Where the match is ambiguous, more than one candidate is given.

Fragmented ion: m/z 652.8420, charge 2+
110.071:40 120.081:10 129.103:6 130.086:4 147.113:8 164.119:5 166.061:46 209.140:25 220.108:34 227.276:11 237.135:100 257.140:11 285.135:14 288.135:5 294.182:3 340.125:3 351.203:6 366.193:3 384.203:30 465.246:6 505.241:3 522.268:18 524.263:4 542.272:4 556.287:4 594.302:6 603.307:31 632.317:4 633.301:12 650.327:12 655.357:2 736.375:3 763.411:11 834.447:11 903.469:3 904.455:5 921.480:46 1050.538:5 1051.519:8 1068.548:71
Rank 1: VHFSAIQGNGFK (near certain, 99%)
Modifications: none; Elemental formula: C60H89N17O16; Bonds covered: 11 of 11; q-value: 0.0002; Neutral mass: 1303.669 Da; Stretches of unproven order: none
Marked peaks: 110.071: immonium H, 120.081: immonium F, 129.103: y1-H2O, 130.086: y1-NH3, 147.113: y1, 209.140: a2, 237.135: b2, 257.140: int HF-CO, 285.135: int HF, 294.182: y2, 351.203: y3, 366.193: b3-H2O, 384.203: b3, 465.246: y4, 505.241: y5-NH3, 522.268: y5, 524.263: b5-H2O, 542.272: b5, 594.302: y11-H2O 2+, 603.307: y11 2+, 633.301: y6-NH3, 650.327: y6, 655.357: b6, 763.411: y7, 834.447: y8, 903.469: y9-H2O, 904.455: y9-NH3, 921.480: y9, 1050.538: y10-H2O, 1051.519: y10-NH3, 1068.548: y10

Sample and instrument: The proteins had been digested by trypsin. Fragmentation type: HCD.